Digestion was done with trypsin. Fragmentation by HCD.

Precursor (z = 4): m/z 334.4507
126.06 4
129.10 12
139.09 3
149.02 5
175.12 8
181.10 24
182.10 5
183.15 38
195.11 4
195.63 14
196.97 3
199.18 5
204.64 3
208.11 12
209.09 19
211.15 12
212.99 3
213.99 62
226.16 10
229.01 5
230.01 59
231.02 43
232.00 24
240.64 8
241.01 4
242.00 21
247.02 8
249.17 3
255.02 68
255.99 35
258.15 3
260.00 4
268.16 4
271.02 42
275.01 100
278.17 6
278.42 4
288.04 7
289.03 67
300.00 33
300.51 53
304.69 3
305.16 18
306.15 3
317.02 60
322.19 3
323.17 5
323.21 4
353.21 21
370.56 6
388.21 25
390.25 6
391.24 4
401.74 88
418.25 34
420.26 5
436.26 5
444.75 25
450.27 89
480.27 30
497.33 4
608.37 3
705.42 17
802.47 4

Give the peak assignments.
y1 175.12 | y4 480.27 | y4++ 240.64 | y5 608.37 | y5++ 304.69 | y6 705.42 | y6++ 353.21 | y7 802.47 | y7++ 401.74 | y7+++ 268.16 | y8++ 450.27 | y8+++ 300.51 | y10+++ 370.56 | b3 323.17 | b4 436.26 | b2-H2O 208.11 | b2-NH3 209.09 | b3-H2O 305.16 | b3-NH3 306.15 | b4-H2O 418.25 | internal PPK 323.21 | internal PPPK 420.26

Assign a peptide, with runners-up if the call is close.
{"QPPIPPPKPAHR": "99%"}

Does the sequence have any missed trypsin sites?
It has none.

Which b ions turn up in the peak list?
b3 and b4.

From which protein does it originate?
Phosphatase and actin regulator 4 (PHACTR4, Q8IZ21), residues 257 to 268.

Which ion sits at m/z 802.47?
The peak at m/z 802.47 is the ion y7, which here means the last 7 residues (PPKPAHR), charge 1+.